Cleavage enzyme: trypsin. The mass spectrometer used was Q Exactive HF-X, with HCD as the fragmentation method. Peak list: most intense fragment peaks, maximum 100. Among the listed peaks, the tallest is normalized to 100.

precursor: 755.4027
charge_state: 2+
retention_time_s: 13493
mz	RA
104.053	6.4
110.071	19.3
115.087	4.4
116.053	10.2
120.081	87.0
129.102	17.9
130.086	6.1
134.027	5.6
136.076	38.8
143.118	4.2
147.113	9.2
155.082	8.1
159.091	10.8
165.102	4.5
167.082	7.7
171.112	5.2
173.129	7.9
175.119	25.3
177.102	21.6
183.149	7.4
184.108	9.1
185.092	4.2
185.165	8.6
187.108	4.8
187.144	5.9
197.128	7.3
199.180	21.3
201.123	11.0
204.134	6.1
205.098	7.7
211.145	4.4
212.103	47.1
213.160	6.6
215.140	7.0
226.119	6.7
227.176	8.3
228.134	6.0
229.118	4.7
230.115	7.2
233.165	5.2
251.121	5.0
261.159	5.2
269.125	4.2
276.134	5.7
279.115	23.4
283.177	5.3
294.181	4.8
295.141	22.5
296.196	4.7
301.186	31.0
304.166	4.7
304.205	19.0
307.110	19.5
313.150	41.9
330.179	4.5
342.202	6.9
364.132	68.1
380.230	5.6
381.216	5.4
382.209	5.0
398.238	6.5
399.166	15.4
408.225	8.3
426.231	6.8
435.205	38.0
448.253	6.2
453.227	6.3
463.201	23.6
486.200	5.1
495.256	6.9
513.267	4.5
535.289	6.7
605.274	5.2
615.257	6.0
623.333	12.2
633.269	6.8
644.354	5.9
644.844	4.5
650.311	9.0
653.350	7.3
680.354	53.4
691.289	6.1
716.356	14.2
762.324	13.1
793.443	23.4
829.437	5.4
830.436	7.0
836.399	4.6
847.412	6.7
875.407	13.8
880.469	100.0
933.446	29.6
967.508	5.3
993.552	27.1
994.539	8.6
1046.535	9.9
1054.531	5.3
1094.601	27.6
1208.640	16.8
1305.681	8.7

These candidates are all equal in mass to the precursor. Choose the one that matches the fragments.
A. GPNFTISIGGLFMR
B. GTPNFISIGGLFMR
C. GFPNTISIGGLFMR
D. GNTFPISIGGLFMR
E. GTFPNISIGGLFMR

C, i.e. GFPNTISIGGLFMR. Per candidate, the matched b and y ions number 11 for A, 8 for B, 13 for C, 8 for D and 8 for E.

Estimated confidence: 99%
Peak labels: 104.053 [Imm-M], 120.081 [Imm-F], 175.119 [y1], 177.102 [a2], 205.098 [b2], 228.134 [int IGG], 295.141 [int PNT-18], 313.150 [int PNT], 399.166 [b4-17], 426.231 [int PNTI], 453.227 [y3], 513.267 [int PNTIS], 623.333 [y5], 644.354 [y12-18^2+], 644.844 [y12-17^2+], 653.350 [y12^2+], 680.354 [y6], 793.443 [y7], 830.436 [b8], 880.469 [y8], 993.552 [y9], 1094.601 [y10], 1208.640 [y11], 1305.681 [y12]